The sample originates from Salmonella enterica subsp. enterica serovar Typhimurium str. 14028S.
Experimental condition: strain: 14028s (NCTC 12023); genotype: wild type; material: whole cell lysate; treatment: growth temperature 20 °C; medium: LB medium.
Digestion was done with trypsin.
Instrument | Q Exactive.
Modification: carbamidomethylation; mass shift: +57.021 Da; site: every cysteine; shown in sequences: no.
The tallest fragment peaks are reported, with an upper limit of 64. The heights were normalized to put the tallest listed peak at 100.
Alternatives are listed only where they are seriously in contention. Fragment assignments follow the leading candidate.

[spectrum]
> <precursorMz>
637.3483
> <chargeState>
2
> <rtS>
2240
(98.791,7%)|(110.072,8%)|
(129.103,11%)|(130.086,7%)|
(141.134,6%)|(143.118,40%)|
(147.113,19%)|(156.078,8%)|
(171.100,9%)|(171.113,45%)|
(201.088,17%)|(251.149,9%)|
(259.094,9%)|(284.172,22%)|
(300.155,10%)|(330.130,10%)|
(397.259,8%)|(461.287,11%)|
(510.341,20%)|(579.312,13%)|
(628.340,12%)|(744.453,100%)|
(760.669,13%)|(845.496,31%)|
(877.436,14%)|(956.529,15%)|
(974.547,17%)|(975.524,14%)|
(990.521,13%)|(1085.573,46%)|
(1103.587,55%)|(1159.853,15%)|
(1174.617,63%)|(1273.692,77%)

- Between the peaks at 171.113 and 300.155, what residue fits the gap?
  The observed gap, 129.042, agrees with the residue mass of glutamate (E), 129.043.

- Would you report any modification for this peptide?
  No, none to report.

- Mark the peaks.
  744.453 is y6, 1273.692 is parent, 1174.617 is y10, 1103.587 is y9, 1085.573 is y9-H2O, 171.113 is b2, 143.118 is a2, 845.496 is y7, 284.172 is y2, 510.341 is y4, 147.113 is y1, 974.547 is y8, 201.088 is int(AE), 956.529 is y8-H2O, 877.436 is b8, 990.521 is b9, 628.340 is parent-H2O^2+, 129.103 is y1-H2O, 461.287 is int(PHLI), 300.155 is b3, 330.130 is int(AEE), 251.149 is int(HL), 259.094 is int(EE), 397.259 is y3, 110.072 is immonium H, 130.086 is y1-NH3

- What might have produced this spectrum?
  VAEETPHLIHK
Probability: 99%

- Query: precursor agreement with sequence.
  The calculated m/z equals 637.3486; accordingly, the error equals -0.5 ppm.

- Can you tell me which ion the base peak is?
  The ion y6 gives the peak at m/z 744.453; it corresponds to the last 6 residues (PHLIHK), charge 1+.

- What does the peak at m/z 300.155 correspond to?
  The peak at m/z 300.155 is the ion b3, which here means the first 3 residues (VAE), charge 1+.

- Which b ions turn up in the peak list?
  b2, b3, b8 and b9.